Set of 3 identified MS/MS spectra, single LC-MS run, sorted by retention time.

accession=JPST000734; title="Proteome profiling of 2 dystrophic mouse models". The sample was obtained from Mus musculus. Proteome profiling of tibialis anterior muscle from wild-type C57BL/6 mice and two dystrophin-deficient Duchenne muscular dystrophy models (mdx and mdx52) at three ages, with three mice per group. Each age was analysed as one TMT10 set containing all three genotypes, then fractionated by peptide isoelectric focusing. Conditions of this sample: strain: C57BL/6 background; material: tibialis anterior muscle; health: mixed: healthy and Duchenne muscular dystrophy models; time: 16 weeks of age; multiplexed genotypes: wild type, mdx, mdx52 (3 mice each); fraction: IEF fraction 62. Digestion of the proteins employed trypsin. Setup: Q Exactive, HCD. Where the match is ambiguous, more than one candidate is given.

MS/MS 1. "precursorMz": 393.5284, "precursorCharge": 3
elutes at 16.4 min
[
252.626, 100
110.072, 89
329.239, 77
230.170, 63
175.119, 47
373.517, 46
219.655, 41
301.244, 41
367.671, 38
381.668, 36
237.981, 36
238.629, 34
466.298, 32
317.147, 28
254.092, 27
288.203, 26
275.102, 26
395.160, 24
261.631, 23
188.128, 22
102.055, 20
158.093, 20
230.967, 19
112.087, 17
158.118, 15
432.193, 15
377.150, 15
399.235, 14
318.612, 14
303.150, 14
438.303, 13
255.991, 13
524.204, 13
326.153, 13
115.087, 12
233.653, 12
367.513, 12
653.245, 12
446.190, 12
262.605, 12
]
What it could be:
- [TMT6plex]-VHEEEIR + a calcium ion in place of two protons (+37.947 Da) (site open) - 90%
Annotated peaks:
[
252.626, 100 none
110.072, 89 Imm-H
329.239, 77 b1
230.170, 63 tag ion
175.119, 47 y1
373.517, 46 none
219.655, 41 none
301.244, 41 a1
367.671, 38 none
381.668, 36 b4^2
237.981, 36 none
238.629, 34 none
466.298, 32 b2
317.147, 28 none
254.092, 27 none
288.203, 26 y2
275.102, 26 none
395.160, 24 none
261.631, 23 none
188.128, 22 none
102.055, 20 Imm-E
158.093, 20 y1-NH3
230.967, 19 none
112.087, 17 Imm-R-NH3
158.118, 15 none
432.193, 15 none
377.150, 15 none
399.235, 14 y3-H2O
318.612, 14 none
303.150, 14 none
438.303, 13 a2
255.991, 13 none
524.204, 13 none
326.153, 13 none
115.087, 12 none
233.653, 12 b2^2
367.513, 12 none
653.245, 12 none
446.190, 12 b5^2
262.605, 12 none
]

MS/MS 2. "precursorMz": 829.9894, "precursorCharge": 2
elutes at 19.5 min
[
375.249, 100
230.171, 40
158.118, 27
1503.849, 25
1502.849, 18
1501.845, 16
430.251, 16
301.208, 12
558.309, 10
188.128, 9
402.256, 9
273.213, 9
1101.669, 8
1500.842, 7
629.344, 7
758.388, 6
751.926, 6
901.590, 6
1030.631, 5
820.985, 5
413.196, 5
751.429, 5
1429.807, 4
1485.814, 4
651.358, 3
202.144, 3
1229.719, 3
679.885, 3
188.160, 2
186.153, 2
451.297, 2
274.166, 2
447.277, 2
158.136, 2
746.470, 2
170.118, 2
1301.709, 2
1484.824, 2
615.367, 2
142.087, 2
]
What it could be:
- [TMT6plex]-AEQAEAD[Dehydrated]K[TMT6plex]K[TMT6plex] - 90%
Annotated peaks:
[
375.249, 100 none
230.171, 40 tag ion
158.118, 27 none
1503.849, 25 none
1502.849, 18 none
1501.845, 16 none
430.251, 16 b2
301.208, 12 b1
558.309, 10 b3
188.128, 9 none
402.256, 9 a2
273.213, 9 a1
1101.669, 8 y6
1500.842, 7 none
629.344, 7 b4
758.388, 6 b5
751.926, 6 none
901.590, 6 y4
1030.631, 5 y5
820.985, 5 parent-H2O^2
413.196, 5 none
751.429, 5 none
1429.807, 4 none
1485.814, 4 none
651.358, 3 none
202.144, 3 none
1229.719, 3 y7
679.885, 3 y8^2
188.160, 2 none
186.153, 2 none
451.297, 2 y4^2
274.166, 2 none
447.277, 2 none
158.136, 2 none
746.470, 2 none
170.118, 2 none
1301.709, 2 none
1484.824, 2 none
615.367, 2 y7^2
142.087, 2 none
]

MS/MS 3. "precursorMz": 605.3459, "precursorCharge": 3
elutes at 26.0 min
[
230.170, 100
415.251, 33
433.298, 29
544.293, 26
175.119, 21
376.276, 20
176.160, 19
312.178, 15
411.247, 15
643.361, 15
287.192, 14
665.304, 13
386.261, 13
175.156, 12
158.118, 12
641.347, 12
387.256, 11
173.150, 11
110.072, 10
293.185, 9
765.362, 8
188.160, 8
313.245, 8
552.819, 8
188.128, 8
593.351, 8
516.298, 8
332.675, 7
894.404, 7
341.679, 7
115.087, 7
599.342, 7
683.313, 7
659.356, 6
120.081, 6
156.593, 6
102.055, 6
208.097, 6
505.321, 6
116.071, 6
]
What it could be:
- [TMT6plex]-GQEVIK[TMT6plex]EDGK[TMT6plex] and an aluminium ion in place of three protons (+23.958 Da), position not fixed by the fragments - 90%
Annotated peaks:
[
230.170, 100 tag ion
415.251, 33 b2
433.298, 29 y2
544.293, 26 b3
175.119, 21 none
376.276, 20 y1
176.160, 19 none
312.178, 15 none
411.247, 15 none
643.361, 15 b4
287.192, 14 b1
665.304, 13 none
386.261, 13 none
175.156, 12 none
158.118, 12 none
641.347, 12 none
387.256, 11 a2
173.150, 11 none
110.072, 10 none
293.185, 9 none
765.362, 8 none
188.160, 8 none
313.245, 8 none
552.819, 8 none
188.128, 8 none
593.351, 8 none
516.298, 8 a3
332.675, 7 none
894.404, 7 none
341.679, 7 none
115.087, 7 none
599.342, 7 parent-H2O^3
683.313, 7 y4-H2O
659.356, 6 none
120.081, 6 none
156.593, 6 none
102.055, 6 Imm-E
208.097, 6 none
505.321, 6 none
116.071, 6 none
]